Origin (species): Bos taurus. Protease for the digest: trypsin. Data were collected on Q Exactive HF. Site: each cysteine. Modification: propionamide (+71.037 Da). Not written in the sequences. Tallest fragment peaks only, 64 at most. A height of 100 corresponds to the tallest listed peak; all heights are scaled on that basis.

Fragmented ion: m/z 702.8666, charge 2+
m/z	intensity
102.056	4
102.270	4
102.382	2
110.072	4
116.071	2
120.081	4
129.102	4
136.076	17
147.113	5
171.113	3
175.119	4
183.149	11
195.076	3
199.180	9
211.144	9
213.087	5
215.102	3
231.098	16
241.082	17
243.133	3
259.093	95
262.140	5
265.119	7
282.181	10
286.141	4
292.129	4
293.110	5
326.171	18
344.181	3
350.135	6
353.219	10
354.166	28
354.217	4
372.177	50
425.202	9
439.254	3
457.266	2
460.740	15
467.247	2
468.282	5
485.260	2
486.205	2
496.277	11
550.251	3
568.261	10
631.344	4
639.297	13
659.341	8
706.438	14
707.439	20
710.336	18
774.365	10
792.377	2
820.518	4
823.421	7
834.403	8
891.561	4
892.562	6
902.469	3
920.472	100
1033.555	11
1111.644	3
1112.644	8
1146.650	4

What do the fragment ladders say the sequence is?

Converting the precursor at m/z 702.8666 (2+) to neutral mass gives 1403.719 Da.

y ions in order from the C-terminus, measured from water plus a proton (19.018):
y1 147.113: +128.095 = K
y2 262.140: +115.027 = D
y3 425.202: +163.062 = Y
y4 568.261: +143.059 = E(+14.02)
y5 639.297: +71.036 = A
y6 710.336: +71.039 = A
y7 823.421: +113.085 = L/I
y8 920.472: +97.051 = P
y9 1033.555: +113.083 = L/I
y10 1146.650: +113.095 = L/I
End of the y ladder to MH+: 258.08 = perhaps E + E

Reading from the N-terminal end, the b series starts at a proton (1.007):
b2 259.093: +258.086 = perhaps E + E
b3 372.177: +113.084 = L/I
b4 485.260: +113.083 = L/I

So far the sequence reads <gap 258.086>LLPLAAE[+14.0157]YDK, with masses in place of the unread parts. Read L as L or I.

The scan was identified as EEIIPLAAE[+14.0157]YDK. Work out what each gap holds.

Gap 258.086 -> EE (258.085)
Total: 1403.718 Da calculated, 1403.719 Da from the precursor.

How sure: good
Annotated peaks: 102.056 -> a1, 129.102 -> y1-H2O, 136.076 -> immonium Y, 147.113 -> y1, 183.149 -> internal-IP-CO, 211.144 -> internal-IP, 215.102 -> internal-AE[+14.0157], 231.098 -> a2, 241.082 -> b2-H2O, 243.133 -> internal-EI, 259.093 -> b2, 262.140 -> y2, 282.181 -> internal-PLA, 286.141 -> internal-AAE[+14.0157], 344.181 -> a3, 353.219 -> internal-PLAA, 354.166 -> b3-H2O, 372.177 -> b3, 425.202 -> y3, 457.266 -> a4, 460.740 -> y8 2+, 467.247 -> b4-H2O, 485.260 -> b4, 496.277 -> internal-PLAAE[+14.0157], 550.251 -> y4-H2O, 568.261 -> y4, 639.297 -> y5, 659.341 -> internal-PLAAE[+14.0157]Y, 710.336 -> y6, 823.421 -> y7, 902.469 -> y8-H2O, 920.472 -> y8, 1033.555 -> y9, 1146.650 -> y10